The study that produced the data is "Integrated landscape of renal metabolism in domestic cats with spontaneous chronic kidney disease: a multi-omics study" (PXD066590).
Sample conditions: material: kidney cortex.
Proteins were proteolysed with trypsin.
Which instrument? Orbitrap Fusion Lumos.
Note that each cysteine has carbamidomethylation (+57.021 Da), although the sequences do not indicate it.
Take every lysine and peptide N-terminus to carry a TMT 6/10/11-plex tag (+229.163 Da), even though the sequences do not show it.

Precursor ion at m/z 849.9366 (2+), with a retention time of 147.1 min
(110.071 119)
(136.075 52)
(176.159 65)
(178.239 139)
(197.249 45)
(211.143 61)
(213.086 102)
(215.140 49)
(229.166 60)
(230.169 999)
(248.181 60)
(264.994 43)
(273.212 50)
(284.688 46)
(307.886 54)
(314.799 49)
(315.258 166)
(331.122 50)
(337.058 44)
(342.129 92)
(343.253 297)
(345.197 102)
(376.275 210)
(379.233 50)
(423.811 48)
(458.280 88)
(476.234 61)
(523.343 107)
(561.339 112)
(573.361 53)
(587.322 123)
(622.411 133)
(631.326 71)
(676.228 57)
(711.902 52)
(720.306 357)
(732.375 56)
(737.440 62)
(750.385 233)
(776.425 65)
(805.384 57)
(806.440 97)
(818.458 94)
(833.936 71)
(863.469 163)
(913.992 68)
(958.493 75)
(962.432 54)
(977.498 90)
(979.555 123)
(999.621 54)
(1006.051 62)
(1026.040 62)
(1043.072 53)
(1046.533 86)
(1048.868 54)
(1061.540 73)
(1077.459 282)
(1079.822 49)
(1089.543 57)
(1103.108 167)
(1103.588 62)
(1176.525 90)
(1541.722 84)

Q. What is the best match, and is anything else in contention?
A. DMEDLEDVFK 0.99

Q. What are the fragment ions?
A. 230.169 whole tag, 345.197 b1, 376.275 y1, 476.234 b2, 523.343 y2, 622.411 y3, 720.306 b4, 737.440 y4, 962.432 b6, 979.555 y6, 1077.459 b7, 1176.525 b8

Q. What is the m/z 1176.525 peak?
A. Peak at m/z 1176.525, assigned b8: the first 8 residues (DMEDLEDV), charge 1+.

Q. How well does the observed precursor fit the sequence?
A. Calc. m/z 849.9367, error -0.1 ppm.